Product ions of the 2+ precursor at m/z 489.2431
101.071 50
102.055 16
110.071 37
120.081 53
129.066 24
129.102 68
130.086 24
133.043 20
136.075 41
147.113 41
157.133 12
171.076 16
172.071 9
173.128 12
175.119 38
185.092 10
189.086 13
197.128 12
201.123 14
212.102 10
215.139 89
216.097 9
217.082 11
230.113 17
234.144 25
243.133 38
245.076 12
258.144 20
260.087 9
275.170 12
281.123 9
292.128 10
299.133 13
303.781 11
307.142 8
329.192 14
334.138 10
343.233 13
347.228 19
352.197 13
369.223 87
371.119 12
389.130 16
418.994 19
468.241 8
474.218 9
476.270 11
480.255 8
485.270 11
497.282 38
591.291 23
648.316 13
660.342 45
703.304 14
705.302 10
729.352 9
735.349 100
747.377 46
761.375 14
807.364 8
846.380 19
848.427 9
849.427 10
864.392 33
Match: IESGDELSK
Chance of being right: 99%
Next best: n/a
Mods: none; Formula: C40H68N10O18; Calculated mass: 976.4713 Da; Intensity explained: 37%; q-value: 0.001; Protein: Coactosin-like protein (LOC116289870, A0A6P8HC14); Residues: 64-72; Neutral mass: 976.472 Da
Peaks accounted for: 102.055 [E immonium]; 129.102 [y1-18]; 130.086 [y1-17]; 147.113 [y1]; 215.139 [a2]; 234.144 [y2]; 243.133 [b2]; 260.087 [int SGD]; 347.228 [y3]; 389.130 [int ESGD]; 476.270 [y4]; 591.291 [y5]; 648.316 [y6]; 735.349 [y7]; 846.380 [y8-18]; 864.392 [y8]

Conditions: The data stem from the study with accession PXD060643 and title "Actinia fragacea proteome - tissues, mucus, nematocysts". The sample material stems from Actinia fragacea. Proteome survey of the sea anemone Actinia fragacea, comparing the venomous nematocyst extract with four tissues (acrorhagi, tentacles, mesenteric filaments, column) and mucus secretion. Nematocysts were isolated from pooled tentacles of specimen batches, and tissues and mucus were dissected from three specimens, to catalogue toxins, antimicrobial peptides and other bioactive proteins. Digestion of the proteins employed trypsin. Instrument = Q Exactive HF; fragmentation = HCD.